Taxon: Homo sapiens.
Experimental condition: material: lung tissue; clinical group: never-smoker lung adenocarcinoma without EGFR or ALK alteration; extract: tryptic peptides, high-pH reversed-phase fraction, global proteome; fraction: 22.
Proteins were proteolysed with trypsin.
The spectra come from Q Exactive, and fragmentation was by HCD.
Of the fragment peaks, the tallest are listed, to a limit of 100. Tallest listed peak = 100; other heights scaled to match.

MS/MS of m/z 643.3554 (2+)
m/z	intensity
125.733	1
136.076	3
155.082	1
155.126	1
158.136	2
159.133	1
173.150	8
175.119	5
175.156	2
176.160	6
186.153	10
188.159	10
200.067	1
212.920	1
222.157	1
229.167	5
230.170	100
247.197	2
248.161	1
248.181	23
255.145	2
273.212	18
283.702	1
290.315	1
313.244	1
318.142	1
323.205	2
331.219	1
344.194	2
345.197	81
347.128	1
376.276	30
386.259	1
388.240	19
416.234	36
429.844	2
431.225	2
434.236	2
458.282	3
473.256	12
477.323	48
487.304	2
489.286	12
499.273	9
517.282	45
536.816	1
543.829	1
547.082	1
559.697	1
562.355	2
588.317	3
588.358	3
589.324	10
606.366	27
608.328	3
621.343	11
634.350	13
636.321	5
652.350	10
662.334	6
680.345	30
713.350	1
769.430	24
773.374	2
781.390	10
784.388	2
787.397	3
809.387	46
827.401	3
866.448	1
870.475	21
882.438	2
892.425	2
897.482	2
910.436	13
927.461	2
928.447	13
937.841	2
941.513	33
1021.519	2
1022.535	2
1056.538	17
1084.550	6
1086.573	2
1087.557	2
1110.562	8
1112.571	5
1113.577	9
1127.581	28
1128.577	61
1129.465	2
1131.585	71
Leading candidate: [+229.1629]-DATYETK[+229.1629]
Match probability: 0.99
Mods: a TMT 6/10/11-plex tag on the N-terminus and a TMT 6/10/11-plex tag on K7; Share of listed intensity explained: 60%; Measured neutral mass: 1284.696 Da; Order not shown by the fragments: none
Ion assignments:
* 136.076 = immonium Y
* 230.170 = intact tag
* 345.197 = b1
* 376.276 = y1
* 388.240 = a2
* 416.234 = b2
* 477.323 = y2
* 489.286 = a3
* 499.273 = b3-H2O
* 517.282 = b3
* 588.358 = y3-H2O
* 606.366 = y3
* 634.350 = prec-H2O^2
* 652.350 = a4
* 662.334 = b4-H2O
* 680.345 = b4
* 769.430 = y4
* 781.390 = a5
* 809.387 = b5
* 870.475 = y5
* 882.438 = a6
* 892.425 = b6-H2O
* 910.436 = b6
* 941.513 = y6